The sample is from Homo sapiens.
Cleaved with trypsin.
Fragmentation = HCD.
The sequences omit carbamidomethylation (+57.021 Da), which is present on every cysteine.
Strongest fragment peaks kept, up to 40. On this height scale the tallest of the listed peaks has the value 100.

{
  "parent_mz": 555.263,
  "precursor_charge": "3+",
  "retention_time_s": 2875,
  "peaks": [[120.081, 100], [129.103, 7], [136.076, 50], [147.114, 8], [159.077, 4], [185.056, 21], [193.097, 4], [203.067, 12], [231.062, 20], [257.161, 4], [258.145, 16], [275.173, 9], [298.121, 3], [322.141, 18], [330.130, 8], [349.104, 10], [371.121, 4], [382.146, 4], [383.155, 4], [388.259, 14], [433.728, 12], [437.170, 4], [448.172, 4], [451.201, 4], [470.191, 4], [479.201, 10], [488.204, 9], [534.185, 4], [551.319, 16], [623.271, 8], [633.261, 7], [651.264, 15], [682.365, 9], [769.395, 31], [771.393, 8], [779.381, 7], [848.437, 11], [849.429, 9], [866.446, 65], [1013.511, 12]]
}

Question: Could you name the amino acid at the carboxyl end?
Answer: Lysine, symbol K.

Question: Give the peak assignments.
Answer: 120.081 = Imm-F, 129.103 = y1-H2O, 136.076 = Imm-Y, 147.114 = y1, 159.077 = int TG, 203.067 = a2, 231.062 = b2, 257.161 = y2-H2O, 258.145 = y2-NH3, 275.173 = y2, 322.141 = int TGY, 330.130 = b3, 382.146 = int SMY, 388.259 = y3, 433.728 = y7(2+), 470.191 = b5-H2O, 479.201 = int PSMY, 488.204 = b5, 551.319 = y4, 623.271 = a6, 633.261 = b6-H2O, 651.264 = b6, 682.365 = y5, 769.395 = y6, 848.437 = y7-H2O, 849.429 = y7-NH3, 866.446 = y7, 1013.511 = y8

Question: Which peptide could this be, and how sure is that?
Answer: DDVTGYFPSMYLQK
Est. probability: 0.99
Other contenders: none in contention